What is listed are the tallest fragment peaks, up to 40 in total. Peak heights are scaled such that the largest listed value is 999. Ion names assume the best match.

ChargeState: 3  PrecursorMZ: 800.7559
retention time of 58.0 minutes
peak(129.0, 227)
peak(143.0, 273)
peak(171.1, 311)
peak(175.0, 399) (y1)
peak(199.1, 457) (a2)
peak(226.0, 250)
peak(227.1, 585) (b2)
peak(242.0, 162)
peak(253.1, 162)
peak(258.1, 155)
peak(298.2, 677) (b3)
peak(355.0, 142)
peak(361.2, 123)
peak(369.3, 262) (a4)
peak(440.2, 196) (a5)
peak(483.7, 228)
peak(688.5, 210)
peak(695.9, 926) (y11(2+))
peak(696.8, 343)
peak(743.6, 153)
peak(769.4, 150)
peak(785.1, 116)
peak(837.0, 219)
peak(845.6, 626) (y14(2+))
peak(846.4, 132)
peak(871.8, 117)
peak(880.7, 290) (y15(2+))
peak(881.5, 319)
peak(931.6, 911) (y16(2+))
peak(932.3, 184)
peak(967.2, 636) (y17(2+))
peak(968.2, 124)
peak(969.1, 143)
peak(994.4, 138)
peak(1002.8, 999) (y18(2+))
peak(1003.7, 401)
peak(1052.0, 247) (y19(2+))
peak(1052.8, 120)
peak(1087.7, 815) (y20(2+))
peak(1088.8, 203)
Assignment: LLAVAATAPSDSPNREEVFKER
Chance of being right: 90%
Mods: none; Calculated mass: 2399.2445 Da; Error: +0.6 ppm; Cleavages seen: 9 of 21; Taxon: Danio rerio; Measured neutral mass: 2399.246 Da; Order not fixed by the main ion series: P9-D11, S12-E21

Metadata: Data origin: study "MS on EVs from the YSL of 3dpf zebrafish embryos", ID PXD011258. The origin of the sample is Danio rerio. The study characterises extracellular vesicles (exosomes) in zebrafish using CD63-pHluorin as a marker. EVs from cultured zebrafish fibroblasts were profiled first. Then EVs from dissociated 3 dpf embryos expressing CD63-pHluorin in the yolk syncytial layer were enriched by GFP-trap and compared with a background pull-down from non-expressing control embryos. Enzyme: trypsin. The instrument in this experiment was LTQ Orbitrap; ions were fragmented by HCD. Expect fragment mass errors of up to 0.5 m/z.